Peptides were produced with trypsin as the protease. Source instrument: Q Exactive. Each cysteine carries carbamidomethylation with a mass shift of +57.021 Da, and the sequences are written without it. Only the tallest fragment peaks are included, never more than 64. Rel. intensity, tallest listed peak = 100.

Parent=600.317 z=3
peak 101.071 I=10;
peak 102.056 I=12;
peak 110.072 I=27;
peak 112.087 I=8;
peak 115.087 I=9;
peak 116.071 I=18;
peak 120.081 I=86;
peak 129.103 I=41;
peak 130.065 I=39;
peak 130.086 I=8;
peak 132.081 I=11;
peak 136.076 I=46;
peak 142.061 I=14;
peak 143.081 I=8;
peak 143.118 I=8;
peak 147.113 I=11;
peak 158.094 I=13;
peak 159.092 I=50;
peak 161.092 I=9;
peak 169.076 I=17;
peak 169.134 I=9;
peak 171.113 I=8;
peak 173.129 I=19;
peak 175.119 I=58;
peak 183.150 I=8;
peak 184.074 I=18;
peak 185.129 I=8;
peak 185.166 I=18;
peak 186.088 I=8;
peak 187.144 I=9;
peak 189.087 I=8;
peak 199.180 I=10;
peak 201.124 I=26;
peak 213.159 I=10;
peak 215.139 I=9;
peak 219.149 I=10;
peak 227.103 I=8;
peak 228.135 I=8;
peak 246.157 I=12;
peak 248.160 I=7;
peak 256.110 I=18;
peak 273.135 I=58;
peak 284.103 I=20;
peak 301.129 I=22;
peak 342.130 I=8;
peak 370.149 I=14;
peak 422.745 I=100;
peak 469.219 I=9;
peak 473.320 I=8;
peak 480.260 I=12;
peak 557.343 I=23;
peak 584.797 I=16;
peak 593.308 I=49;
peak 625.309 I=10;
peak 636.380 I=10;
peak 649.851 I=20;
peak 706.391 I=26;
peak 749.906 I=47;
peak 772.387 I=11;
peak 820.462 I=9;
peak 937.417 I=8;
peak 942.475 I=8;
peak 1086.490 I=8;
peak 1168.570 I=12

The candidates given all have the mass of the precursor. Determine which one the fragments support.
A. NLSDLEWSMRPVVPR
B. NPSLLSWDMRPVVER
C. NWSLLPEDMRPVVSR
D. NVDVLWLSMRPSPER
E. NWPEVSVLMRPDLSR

C, that is, NWSLLPEDMRPVVSR. Match counts for b and y ions: 2 for A, 1 for B, 10 for C, 1 for D and 3 for E.

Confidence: very strong
Labelled peaks: 102.056 immonium E; 112.087 immonium R-NH3; 158.094 y1-NH3; 159.092 immonium W; 173.129 internal-SL-CO; 175.119 y1; 201.124 internal-SL; 227.103 internal-PE; 273.135 a2; 284.103 b2-NH3; 301.129 b2; 342.130 internal-PED; 370.149 b3-H2O; 422.745 y7^2; 480.260 y8^2; 557.343 y5; 584.797 y10-NH3^2; 593.308 y10^2; 649.851 y11^2; 706.391 y12^2; 749.906 y13^2; 942.475 y8-NH3; 1086.490 b9; 1168.570 y10-NH3